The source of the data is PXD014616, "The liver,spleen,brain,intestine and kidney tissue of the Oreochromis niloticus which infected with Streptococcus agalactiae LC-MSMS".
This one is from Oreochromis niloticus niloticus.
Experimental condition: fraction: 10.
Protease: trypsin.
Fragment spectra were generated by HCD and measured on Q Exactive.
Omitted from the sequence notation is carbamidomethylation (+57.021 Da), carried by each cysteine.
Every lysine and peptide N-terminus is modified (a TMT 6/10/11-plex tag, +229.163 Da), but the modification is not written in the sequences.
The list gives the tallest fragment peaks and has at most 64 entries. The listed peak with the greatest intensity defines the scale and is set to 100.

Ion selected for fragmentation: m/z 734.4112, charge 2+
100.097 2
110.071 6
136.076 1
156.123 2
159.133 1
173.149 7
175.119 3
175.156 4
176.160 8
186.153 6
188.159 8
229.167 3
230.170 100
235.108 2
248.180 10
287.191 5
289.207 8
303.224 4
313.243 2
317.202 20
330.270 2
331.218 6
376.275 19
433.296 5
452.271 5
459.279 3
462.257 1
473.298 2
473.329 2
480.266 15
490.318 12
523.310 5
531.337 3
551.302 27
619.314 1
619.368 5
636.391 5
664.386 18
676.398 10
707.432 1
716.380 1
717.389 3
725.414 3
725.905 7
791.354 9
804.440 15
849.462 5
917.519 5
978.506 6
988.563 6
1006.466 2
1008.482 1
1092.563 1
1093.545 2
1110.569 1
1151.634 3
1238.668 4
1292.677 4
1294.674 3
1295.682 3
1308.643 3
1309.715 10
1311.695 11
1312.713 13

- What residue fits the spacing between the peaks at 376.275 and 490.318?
  The interval measures 114.043 and matches asparagine (N), residue mass 114.043.

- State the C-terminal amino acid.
  Residue: lysine (K).

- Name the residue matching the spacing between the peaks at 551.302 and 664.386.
  The separation is 113.084, consistent with leucine or isoleucine (L/I) at residue mass 113.084.

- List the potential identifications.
  SYALANENK
ID confidence: secure, 99%

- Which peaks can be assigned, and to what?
  * 136.08 = immonium Y
* 230.17 = whole tag
* 235.11 = int(YA)
* 289.21 = a1
* 317.20 = b1
* 376.28 = y1
* 452.27 = a2
* 462.26 = b2-18
* 480.27 = b2
* 490.32 = y2
* 523.31 = a3
* 551.30 = b3
* 636.39 = a4
* 664.39 = b4
* 716.38 = y4-17
* 725.41 = parent-18^2+
* 725.91 = parent-17^2+
* 804.44 = y5
* 849.46 = b6
* 917.52 = y6
* 978.51 = b7
* 988.56 = y7
* 1151.63 = y8

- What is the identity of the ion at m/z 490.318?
  The ion y2 gives the peak at m/z 490.318; it corresponds to the last 2 residues (NK), charge 1+.

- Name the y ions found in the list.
  y1, y2, y5, y6, y7 and y8.

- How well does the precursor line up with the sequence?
  The m/z should be 734.4140 in theory, so the error is -3.8 ppm.